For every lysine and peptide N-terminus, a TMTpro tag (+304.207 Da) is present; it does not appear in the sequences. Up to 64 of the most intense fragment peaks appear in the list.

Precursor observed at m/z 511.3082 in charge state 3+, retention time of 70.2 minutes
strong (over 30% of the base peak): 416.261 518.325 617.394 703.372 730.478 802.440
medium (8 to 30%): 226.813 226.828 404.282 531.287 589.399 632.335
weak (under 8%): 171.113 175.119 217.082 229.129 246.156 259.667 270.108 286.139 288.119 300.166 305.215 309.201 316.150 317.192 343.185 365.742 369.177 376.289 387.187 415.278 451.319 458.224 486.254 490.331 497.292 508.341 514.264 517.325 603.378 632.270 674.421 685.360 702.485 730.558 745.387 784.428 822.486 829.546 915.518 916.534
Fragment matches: 175.119 is y1; 246.156 is y2; 317.192 is y3; 416.261 is y4; 531.287 is y5; 632.335 is y6; 703.372 is y7; 802.440 is y8; 915.518 is y9; 404.282 is b1; 518.325 is b2; 617.394 is b3; 730.478 is b4; 829.546 is b5; 229.129 is y2-NH3; 300.166 is y3-NH3; 514.264 is y5-NH3; 685.360 is y7-H2O; 343.185 is y7-H2O++; 784.428 is y8-H2O; 376.289 is a1; 490.331 is a2; 589.399 is a3; 702.485 is a4; 171.113 is int VA; 217.082 is int TD; 270.108 is int ATD-H2O; 286.139 is int DVA; 288.119 is int ATD; 316.150 is int TDV; 387.187 is int VATD; 305.215 is intact tag
Assignment: VNVLVATDVAAR (99%)
Monoisotopic mass: 1530.9054 Da; Share of listed intensity explained: 88%; Bonds covered: 11 of 11; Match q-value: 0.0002; Measured neutral mass: 1530.903 Da

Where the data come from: The digestion used trypsin. Instrument: Orbitrap Fusion Lumos.